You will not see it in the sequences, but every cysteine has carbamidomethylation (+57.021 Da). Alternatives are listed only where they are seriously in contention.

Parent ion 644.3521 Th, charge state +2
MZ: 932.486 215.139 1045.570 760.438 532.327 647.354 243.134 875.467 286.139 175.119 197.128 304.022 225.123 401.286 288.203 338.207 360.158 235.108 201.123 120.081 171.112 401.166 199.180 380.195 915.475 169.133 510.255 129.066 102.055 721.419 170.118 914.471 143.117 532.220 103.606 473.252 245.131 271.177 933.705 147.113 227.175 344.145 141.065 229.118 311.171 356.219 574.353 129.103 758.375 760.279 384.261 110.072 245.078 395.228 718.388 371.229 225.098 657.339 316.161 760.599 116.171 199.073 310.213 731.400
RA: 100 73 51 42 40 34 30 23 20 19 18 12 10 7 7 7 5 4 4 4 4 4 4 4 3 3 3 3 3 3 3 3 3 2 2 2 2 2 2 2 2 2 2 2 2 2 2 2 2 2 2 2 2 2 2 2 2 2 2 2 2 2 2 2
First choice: ELLGDIDMLIR (near certain, 99%)
PTMs: none; Chemical formula: C56H98N14O18S; Theoretical neutral mass: 1286.6904 Da; Mass error: -0.6 ppm; Matched intensity: 84%; Source protein: Phosphoenolpyruvate carboxylase (ppc, A0AAI8QHA9); Position in protein: 355-365; Protein's organism: Helicobacter cinaedi; Measured neutral mass: 1286.690 Da; Order not shown by the fragments: E1-L2
Peaks accounted for: y8 = 932.486; a2 = 215.139; y9 = 1045.570; y6 = 760.438; y4 = 532.327; y5 = 647.354; b2 = 243.134; y7 = 875.467; internal LGD = 286.139; y1 = 175.119; b2-H2O = 225.123; y3 = 401.286; y2 = 288.203; b3-H2O = 338.207; internal IDM = 360.158; internal DI-CO = 201.123; internal LG = 171.112; internal GDID = 401.166; internal LL-CO = 199.180; b5-H2O = 510.255; a1 = 102.055; y8-H2O = 914.471; internal LG-CO = 143.117; internal ML = 245.131; y2-NH3 = 271.177; internal LL = 227.175; internal DID = 344.145; internal DI = 229.118; b3 = 356.219; y3-NH3 = 384.261; b4-H2O = 395.228

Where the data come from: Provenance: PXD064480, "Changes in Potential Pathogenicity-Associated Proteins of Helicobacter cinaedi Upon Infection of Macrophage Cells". Source organism: Helicobacter cinaedi CCUG 18818 = ATCC BAA-847. Sample details: strain: ATCC BAA-847. Enzyme used for proteolysis: trypsin. Mass spectrometer: Q Exactive HF.